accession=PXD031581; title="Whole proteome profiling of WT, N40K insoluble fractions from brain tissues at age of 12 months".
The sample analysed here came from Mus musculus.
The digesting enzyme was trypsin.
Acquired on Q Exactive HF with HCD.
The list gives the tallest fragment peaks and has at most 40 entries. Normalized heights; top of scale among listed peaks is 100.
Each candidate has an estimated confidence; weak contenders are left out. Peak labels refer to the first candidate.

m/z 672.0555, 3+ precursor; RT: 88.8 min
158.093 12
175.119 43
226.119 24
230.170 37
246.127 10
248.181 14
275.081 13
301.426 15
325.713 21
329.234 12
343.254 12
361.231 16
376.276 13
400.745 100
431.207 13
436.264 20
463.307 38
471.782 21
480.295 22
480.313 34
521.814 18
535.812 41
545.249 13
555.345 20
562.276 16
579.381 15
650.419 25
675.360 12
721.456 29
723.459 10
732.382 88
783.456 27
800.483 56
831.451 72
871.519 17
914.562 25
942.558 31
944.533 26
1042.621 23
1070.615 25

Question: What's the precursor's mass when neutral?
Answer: The calculation (m/z − 1.00728) × 3 returns 2013.145 Da.

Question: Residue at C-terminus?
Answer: Arginine, R.

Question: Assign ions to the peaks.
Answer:
| m/z | ion |
|---|---|
| 175.119 | y1 +R |
| 562.276 | y4 +NC[Carbamidomethyl]L |
| 675.360 | y5 +L |
| 732.382 | y6 +G |
| 831.451 | y7 +V |
| 944.533 | y8 +I |
| 800.483 | b5 |
| 400.745 | b5++ |
| 871.519 | b6 +A |
| 436.264 | b6++ |
| 942.558 | b7 +A |
| 471.782 | b7++ |
| 1070.615 | b8 +Q |
| 535.812 | b8++ |
| 158.093 | y1-NH3 |
| 431.207 | y3-NH3 |
| 545.249 | y4-NH3 |
| 555.345 | b3-NH3 |
| 783.456 | b5-NH3 |
| 914.562 | a7 |
| 1042.621 | a8 |
| 275.081 | internal NC[Carbamidomethyl] |
| 230.170 | intact tag |

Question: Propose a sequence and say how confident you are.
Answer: {"[TMT6plex]-RSVLDAAQIVGLNC[Carbamidomethyl]LR": "99%"}

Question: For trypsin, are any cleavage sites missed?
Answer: The count is 1, after R1.

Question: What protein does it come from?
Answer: Heat shock protein 105 kDa (Hsph1, Q61699), residues 154 to 169.

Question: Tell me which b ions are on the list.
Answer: b5, b6, b7 and b8.